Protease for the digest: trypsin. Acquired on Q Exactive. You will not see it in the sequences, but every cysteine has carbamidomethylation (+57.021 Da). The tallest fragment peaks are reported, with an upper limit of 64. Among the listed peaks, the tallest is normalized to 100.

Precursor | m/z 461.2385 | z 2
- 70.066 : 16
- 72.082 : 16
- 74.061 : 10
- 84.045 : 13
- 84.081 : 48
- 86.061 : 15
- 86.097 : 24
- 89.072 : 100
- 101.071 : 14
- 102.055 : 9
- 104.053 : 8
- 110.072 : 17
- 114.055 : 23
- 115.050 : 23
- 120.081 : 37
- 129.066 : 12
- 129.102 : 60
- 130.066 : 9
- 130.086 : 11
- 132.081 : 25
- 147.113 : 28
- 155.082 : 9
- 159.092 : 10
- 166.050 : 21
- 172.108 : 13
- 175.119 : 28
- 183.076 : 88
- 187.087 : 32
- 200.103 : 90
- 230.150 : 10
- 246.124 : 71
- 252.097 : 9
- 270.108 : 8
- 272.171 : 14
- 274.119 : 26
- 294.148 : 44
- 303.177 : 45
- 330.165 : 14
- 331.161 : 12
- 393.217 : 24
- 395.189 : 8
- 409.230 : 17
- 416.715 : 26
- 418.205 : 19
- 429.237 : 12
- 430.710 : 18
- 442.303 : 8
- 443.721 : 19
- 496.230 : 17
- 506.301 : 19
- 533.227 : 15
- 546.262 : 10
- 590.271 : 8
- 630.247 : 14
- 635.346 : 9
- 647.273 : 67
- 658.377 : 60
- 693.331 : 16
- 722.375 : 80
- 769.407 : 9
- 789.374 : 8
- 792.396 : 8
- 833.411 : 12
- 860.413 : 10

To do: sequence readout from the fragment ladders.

For the precursor at m/z 461.2385 in charge state 2+, the neutral mass is 920.462 Da.

y ladder as read from the C-terminus, with water plus a proton (19.018) as the base:
y1 147.113: +128.095 = K
y2 294.148: +147.035 = M(+15.99)
y3 393.217: +99.069 = V
y4 506.301: +113.084 = L/I
y5 635.346: +129.045 = E
y6 722.375: +87.029 = S
Between the last y ion and the whole peptide (MH+): 199.09 = possibly A + Q (order not shown)

Combined: <gap 199.09>SELVM(ox)K. These steps give only the mass of each gap. I and L are not distinguished.

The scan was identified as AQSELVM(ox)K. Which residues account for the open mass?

- AQ: calculated 199.096, observed 199.09
Total: 920.464 Da calculated, 920.462 Da from the precursor.

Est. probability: 0.99
Peaks accounted for: {"imm. V": 72.082, "imm. E-H2O": 84.045, "imm. K-NH3": 84.081, "imm. L/I": 86.097, "imm. Q": 101.071, "imm. E": 102.055, "imm. M": 104.053, "y1-H2O": 129.102, "y1-NH3": 130.086, "y1": 147.113, "a2": 172.108, "b2-NH3": 183.076, "b2": 200.103, "y2-CH4SO": 230.150, "b3-NH3": 270.108, "y2": 294.148, "int(SEL)": 330.165, "y3": 393.217, "y7-H2O 2+": 416.715, "prec-CH4SO 2+": 429.237, "y4-CH4SO": 442.303, "y4": 506.301, "y5": 635.346, "y6-CH4SO": 658.377, "y6": 722.375, "y7-NH3": 833.411}